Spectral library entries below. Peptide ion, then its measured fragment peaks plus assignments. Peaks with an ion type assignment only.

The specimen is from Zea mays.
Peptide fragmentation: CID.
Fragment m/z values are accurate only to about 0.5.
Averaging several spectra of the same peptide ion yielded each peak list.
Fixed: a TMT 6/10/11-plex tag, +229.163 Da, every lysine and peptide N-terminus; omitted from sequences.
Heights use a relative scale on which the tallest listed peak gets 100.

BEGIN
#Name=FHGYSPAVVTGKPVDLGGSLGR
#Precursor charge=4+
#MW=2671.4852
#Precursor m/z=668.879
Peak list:
415.20   9.86 (y4-17)
495.36   45.12 (b7^2+)
544.72   69.97 (b8^2+)
546.44   26.37 (y6)
568.56   32.76 (b12^3+)
594.40   48.02 (b9^2+)
618.25   26.73 (y17^3+)
692.89   63.43 (y12^2+)
720.43   48.58 (y20^3+)
734.27   15.12 (b4)
743.68   100.00 (y13^2+)
792.91   51.71 (y14^2+)
821.40   16.20 (b5)
842.57   12.33 (y15^2+)
852.27   17.94 (b12^2+)
878.52   15.00 (y16^2+)
926.78   21.09 (y17^2+)
970.53   40.92 (y10)
971.64   16.21 (y10 M+1)
END
Estimated confidence: 0.99

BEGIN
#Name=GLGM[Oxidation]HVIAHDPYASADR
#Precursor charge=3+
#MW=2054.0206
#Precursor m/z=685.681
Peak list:
420.68   32.30 (b6^2+)
477.36   16.14 (b7^2+)
512.81   12.95 (b8^2+)
516.30   22.19 (y9^2+)
581.39   20.62 (b9^2+)
604.37   17.19 (b4)
638.92   65.04 (b10^2+)
657.86   8.91 (y12^2+)
726.23   18.69 (y13^2+)
779.35   100.00 (y7)
780.36   30.88 (y7 M+1)
840.38   7.38 (b6)
894.39   25.54 (y8)
941.07   15.55 (b16^2+)
1024.48   20.47 (b8)
1102.61   39.60 (y10)
1103.42   7.34 (y10 M+1)
1215.57   7.44 (y11)
END
Estimated confidence: 0.99